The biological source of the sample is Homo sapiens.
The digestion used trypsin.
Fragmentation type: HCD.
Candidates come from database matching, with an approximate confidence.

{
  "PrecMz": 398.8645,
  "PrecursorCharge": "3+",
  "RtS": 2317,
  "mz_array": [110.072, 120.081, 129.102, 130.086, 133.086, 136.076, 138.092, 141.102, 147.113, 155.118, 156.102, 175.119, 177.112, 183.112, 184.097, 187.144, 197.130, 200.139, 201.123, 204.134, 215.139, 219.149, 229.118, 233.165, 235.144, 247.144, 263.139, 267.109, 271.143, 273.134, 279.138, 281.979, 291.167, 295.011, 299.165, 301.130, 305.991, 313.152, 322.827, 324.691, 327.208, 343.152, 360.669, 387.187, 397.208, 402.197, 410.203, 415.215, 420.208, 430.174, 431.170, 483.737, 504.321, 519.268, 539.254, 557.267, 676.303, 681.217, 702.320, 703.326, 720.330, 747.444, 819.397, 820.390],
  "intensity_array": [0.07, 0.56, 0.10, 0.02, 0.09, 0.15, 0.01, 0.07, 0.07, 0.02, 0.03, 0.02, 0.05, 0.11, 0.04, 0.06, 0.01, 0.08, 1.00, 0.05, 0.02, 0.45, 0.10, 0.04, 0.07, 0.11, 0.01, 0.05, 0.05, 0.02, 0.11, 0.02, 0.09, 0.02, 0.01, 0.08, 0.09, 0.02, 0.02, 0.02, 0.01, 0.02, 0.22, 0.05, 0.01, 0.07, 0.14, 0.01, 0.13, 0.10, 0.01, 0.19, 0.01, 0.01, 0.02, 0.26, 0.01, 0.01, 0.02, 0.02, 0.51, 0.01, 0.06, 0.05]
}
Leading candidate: N(+0.98)LFVYHESGK
Assignment confidence: firm, 99%
Formula: C55H79N13O17
Intensity explained: 81%
Backbone bonds with an ion: 8 of 9
Peak annotations: 110.07 = imm(H), 120.08 = imm(F), 129.10 = y1-H2O, 130.09 = y1-NH3, 136.08 = imm(Y), 147.11 = y1, 201.12 = a2, 204.13 = y2, 219.15 = int. FV-CO, 229.12 = b2, 235.14 = int. VY-CO, 247.14 = int. FV, 263.14 = int. VY, 267.11 = int. HE, 273.13 = int. YH-CO, 279.14 = y5^2, 291.17 = y3, 301.13 = int. YH, 322.83 = y8^3, 360.67 = y6^2, 402.20 = y4-H2O, 410.20 = y7^2, 420.21 = y4, 430.17 = int. YHE, 483.74 = y8^2, 539.25 = y5-H2O, 557.27 = y5, 702.32 = y6-H2O, 720.33 = y6, 819.40 = y7